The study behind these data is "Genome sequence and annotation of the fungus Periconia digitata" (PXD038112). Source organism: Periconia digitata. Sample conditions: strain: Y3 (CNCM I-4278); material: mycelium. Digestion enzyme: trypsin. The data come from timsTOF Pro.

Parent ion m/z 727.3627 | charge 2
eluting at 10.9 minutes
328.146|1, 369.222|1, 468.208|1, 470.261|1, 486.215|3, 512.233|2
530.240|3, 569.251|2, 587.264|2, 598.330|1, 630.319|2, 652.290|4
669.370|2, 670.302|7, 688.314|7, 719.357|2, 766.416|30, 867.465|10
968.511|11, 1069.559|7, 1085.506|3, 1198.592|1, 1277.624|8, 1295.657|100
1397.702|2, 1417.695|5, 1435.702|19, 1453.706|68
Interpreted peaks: y3 +PPR 369.222, y5 +QT 598.330, y6 +A 669.370, y7 +P 766.416, y8 +T 867.465, y9 +T 968.511, y10 +T 1069.559, y11 +E 1198.592, y12 +P 1295.657, b5 486.215, b6 +T 587.264, b7 +T 688.314, b11 1085.506, b5-18 468.208, b6-18 569.251, b7-18 670.302, int(TPE) 328.146, int(PETTT) 530.240
Ranking:
1) GTPETTTPAQTPPR [99%]
PTMs: none | Monoisotopic mass: 1452.7209 Da | Mass error: -6.9 ppm | Share of listed intensity explained: 63% | Bond coverage: 9 of 13 | From protein: Major facilitator superfamily (MFS) profile domain-containing protein (PDIGIT_LOCUS10525, A0A9W4XMV5) | Position in protein: 17-30 | Organism: Periconia digitata | Order not shown by the fragments: G1-T2, Q10-T11, P12-R14